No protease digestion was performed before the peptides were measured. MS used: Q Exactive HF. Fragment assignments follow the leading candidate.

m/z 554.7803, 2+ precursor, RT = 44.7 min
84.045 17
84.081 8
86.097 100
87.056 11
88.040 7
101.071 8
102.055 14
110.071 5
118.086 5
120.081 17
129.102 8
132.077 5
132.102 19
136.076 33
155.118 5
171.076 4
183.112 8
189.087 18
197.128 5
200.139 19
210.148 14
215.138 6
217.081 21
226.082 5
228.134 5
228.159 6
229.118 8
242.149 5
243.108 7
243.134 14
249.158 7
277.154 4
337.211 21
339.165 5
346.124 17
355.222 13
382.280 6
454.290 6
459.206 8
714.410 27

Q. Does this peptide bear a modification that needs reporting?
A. No, nothing to report.

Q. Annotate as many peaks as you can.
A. 84.045: Imm-E-H2O | 86.097: Imm-L/I | 87.056: Imm-N | 101.071: Imm-Q | 102.055: Imm-E | 132.102: y1 | 136.076: Imm-Y | 189.087: a2 | 200.139: internal IN-CO | 217.081: b2 | 228.134: internal IN | 242.149: y2-H2O | 243.108: internal NQ | 243.134: y2-NH3 | 249.158: internal IY-CO | 277.154: internal IY | 346.124: b3 | 459.206: b4

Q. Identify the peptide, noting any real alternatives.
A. SEEIYINQL 98%

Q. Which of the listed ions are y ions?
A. y1.